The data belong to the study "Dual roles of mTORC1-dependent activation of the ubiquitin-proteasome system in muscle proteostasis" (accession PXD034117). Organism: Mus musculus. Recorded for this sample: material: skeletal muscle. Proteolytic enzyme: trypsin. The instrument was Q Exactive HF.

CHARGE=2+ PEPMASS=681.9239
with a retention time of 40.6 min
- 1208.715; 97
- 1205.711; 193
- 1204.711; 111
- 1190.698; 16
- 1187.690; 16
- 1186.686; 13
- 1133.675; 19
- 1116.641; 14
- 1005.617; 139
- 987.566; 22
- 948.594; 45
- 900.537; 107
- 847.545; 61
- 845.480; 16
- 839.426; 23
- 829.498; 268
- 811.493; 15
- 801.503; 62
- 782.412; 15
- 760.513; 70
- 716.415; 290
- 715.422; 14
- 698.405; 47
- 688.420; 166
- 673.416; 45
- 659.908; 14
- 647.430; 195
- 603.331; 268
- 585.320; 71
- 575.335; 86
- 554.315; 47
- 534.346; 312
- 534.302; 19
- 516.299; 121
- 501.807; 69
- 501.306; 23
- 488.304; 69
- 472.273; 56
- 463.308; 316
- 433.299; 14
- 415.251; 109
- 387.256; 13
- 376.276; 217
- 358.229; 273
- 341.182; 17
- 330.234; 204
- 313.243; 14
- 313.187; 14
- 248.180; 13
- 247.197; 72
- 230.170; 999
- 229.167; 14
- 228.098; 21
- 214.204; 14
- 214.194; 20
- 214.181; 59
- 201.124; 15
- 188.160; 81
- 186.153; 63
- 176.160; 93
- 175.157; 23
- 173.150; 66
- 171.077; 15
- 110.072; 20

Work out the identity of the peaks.
int(SL) 201.124, cleaved tag 230.170, a1 330.234, b1 358.229, y1 376.276, a2 387.256, b2 415.251, y2 463.308, a3 488.304, b3 516.299, y3 534.346, a4 575.335, b4-H2O 585.320, b4 603.331, y4 647.430, p-NH3++ 673.416, a5 688.420, b5-H2O 698.405, b5 716.415, y5 760.513, a6 801.503, b6-H2O 811.493, b6 829.498, y6 847.545, b7 900.537, y7 948.594, b8 987.566, y8 1005.617

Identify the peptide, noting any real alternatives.
1. [TMT6plex]-QGTSLLASK[TMT6plex], confident

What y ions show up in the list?
y1, y2, y3, y4, y5, y6, y7 and y8.